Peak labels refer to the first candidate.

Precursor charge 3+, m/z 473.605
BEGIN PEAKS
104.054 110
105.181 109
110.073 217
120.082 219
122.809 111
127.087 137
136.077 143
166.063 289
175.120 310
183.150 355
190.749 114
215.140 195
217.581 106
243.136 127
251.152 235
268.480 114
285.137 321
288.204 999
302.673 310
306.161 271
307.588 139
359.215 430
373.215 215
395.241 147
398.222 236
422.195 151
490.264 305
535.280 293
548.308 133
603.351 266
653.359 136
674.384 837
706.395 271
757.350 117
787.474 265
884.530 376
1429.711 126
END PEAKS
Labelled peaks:
immonium H 110.07
immonium F 120.08
y1 175.12
b2 251.15
int HF 285.14
y2 288.20
b6^2 373.22
b3 398.22
int HFH 422.20
y4 490.26
b4 535.28
y5 603.35
y11^2 653.36
y6 674.38
y7 787.47
y8 884.53
Peptide call: LHFHPLALSDLR
Conf.: 99%
Formula: C66H103N19O16 | Theoretical neutral mass: 1417.7830 Da | Matched intensity: 58% | Bond coverage: 10 of 11

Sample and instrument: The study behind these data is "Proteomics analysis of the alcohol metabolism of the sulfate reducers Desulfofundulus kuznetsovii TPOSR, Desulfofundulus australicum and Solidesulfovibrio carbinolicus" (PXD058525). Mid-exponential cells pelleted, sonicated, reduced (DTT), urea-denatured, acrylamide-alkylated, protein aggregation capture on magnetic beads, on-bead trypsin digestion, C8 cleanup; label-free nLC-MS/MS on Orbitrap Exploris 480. Experimental condition: material: cells; genotype: wild type; treatment: electron donor: ethanol; dose: 20 mM; medium: sulfate basal medium with cobalt and vitamin B12; time: mid-exponential phase. Proteins were cut into peptides with trypsin. Measured on Orbitrap Exploris 480 (HCD).